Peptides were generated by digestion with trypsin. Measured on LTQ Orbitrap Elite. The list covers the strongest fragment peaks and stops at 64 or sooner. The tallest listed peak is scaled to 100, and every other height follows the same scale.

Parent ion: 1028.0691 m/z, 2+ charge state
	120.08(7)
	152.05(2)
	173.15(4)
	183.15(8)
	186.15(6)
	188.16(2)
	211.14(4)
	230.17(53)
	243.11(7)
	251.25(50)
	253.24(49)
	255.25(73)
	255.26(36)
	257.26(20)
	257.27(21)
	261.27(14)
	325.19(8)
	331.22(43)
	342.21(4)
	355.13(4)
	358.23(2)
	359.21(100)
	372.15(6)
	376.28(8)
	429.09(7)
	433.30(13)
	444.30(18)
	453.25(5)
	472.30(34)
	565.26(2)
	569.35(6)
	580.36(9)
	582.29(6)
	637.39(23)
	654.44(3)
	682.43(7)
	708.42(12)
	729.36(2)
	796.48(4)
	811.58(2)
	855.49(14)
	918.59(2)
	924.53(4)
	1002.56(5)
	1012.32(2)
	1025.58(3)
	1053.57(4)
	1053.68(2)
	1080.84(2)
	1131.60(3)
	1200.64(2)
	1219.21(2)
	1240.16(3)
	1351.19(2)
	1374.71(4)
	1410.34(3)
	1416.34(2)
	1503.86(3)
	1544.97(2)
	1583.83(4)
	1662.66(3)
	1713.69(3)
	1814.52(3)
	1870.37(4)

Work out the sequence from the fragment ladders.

Charge 2+ and m/z 1028.0691 put the neutral mass of the precursor at 2054.124 Da.

y ladder, read from the C-terminal end, beginning with water plus a proton (19.018):
y1 376.28: +357.26 = K(+229.16)
y2 433.30: +57.02 = G
y3 580.36: +147.06 = F
y4 637.39: +57.03 = G
y5 708.42: +71.03 = A
y6 855.49: +147.07 = F
y7 1002.56: +147.07 = F
y8 1131.60: +129.04 = E
y? 1583.83: +452.23 = a gap, left open
From the final y ion to the whole peptide (MH+): 471.30 = possibly E + L/I, after taking off the terminal +229.16

The b series goes from the N-terminus, and its starting value is a proton (1.007):
b1 359.21: +358.20 = E with the terminal +229.16
b2 472.30: +113.09 = L/I
b3 569.35: +97.05 = P
b4 682.43: +113.08 = L/I
b5 796.48: +114.05 = N
b6 924.53: +128.05 = Q
b7 1053.57: +129.04 = E
b8 1200.64: +147.07 = F

It matches [TMT6plex]-EIPLNQEFFAGFGK[TMT6plex], which is 2054.124 Da by calculation. Note that the steps do not separate L from I.

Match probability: 0.99
Assigned peaks: 120.08 = immonium F; 183.15 = internal-IP-CO; 211.14 = internal-IP; 230.17 = intact tag; 243.11 = internal-NQ; 325.19 = internal-PLN; 331.22 = a1; 359.21 = b1; 372.15 = internal-NQE; 376.28 = y1; 433.30 = y2; 444.30 = a2; 453.25 = internal-PLNQ; 472.30 = b2; 569.35 = b3; 580.36 = y3; 582.29 = internal-PLNQE; 637.39 = y4; 654.44 = a4; 682.43 = b4; 708.42 = y5; 729.36 = internal-PLNQEF; 796.48 = b5; 855.49 = y6; 924.53 = b6; 1002.56 = y7; 1025.58 = a7; 1053.57 = b7; 1131.60 = y8; 1200.64 = b8; 1583.83 = y12